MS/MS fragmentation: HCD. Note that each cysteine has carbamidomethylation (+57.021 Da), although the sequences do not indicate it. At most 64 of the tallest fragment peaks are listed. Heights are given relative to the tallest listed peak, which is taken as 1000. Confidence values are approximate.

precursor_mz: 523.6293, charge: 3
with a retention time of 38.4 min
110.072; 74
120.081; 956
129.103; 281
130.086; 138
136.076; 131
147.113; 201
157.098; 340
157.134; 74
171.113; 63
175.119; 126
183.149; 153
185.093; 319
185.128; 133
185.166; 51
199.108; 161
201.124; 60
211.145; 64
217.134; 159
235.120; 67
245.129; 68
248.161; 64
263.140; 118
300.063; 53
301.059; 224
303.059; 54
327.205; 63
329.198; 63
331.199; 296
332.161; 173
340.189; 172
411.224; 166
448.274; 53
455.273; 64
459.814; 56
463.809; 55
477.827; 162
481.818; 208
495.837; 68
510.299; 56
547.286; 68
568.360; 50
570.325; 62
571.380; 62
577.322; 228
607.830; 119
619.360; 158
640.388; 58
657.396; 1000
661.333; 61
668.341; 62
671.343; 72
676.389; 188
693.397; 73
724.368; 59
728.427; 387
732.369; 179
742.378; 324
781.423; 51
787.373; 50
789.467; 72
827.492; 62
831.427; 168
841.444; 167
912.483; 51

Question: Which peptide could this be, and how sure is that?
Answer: SPFPLEAVAPTKPSK (99%)

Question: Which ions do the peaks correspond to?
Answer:
ion	m/z
imm(F)	120.081
y_1-H2O	129.103
y_1-NH3	130.086
y_1	147.113
a_2	157.098
internal-AV	171.113
internal-PL-CO	183.149
b_2	185.093
internal-PT	199.108
internal-PL	211.145
internal-PF-CO	217.134
internal-PF	245.129
internal-PTK	327.205
y_6++	329.198
y_3	331.199
b_3	332.161
internal-PLE	340.189
internal-PLEA	411.224
y_12++	619.360
y_6	657.396
b_6	671.343
b_7-H2O	724.368
y_7	728.427
b_7	742.378
y_8	827.492
b_8	841.444
b_9	912.483